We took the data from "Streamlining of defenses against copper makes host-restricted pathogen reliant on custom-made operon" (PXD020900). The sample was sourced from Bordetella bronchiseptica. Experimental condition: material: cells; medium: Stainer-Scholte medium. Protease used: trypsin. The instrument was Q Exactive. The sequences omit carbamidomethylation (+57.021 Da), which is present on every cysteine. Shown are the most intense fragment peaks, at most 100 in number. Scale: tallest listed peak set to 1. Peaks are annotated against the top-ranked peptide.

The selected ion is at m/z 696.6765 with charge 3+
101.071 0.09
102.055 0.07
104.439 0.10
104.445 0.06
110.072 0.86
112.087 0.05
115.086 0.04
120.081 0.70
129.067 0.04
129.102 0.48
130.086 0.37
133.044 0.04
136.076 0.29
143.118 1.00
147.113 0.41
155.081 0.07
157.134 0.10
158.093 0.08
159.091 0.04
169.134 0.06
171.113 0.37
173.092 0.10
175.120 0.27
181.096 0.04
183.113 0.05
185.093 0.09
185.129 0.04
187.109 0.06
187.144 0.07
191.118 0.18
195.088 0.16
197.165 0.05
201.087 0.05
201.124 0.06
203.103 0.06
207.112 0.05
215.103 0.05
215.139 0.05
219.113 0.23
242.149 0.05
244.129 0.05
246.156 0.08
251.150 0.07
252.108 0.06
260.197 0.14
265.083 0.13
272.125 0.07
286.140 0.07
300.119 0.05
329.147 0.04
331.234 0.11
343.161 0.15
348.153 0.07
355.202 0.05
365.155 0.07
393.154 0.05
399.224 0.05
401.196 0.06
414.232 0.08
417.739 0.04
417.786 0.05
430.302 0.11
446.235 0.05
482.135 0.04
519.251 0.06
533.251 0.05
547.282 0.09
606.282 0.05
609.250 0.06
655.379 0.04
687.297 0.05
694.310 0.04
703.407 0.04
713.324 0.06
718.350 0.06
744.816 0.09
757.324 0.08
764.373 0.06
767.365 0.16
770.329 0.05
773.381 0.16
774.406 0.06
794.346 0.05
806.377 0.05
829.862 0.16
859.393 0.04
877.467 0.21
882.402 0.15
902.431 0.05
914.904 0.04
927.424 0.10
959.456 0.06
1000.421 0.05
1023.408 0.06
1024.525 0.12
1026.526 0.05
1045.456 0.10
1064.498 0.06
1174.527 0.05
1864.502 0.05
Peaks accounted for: y1 (147.113); y2 (260.197); y3 (331.234); y4 (430.302); y7 (703.407); y9 (877.467); y10 (1024.525); y19²⁺ (959.456); b2 (171.113); b3 (286.140); b4 (343.161); b9 (764.373); b10 (927.424); b11 (1064.498); b12²⁺ (606.282); b17²⁺ (829.862); b19²⁺ (914.904); y1-H2O (129.102); y1-NH3 (130.086); y14-NH3²⁺ (718.350); a2 (143.118); internal GA-CO (101.071); internal GA (129.067); internal AI-CO (157.134); internal AI (185.129); internal VD-CO (187.109); internal GH (195.088); internal VD (215.103); internal GHG (252.108); internal VDG (272.125); internal DGVG (329.147); internal DVAI (399.224); imm H (110.072); imm F (120.081); imm Y (136.076)
Candidates:
  AVDGVGHGAYHFSSGTDVAIK: 0.99
Calculated monoisotopic mass: 2087.0072 Da
Error: +0.2 ppm
Protein's organism: Bordetella bronchiseptica
Residues whose order the peaks leave open: A1-V2, V5-A9, G15-D17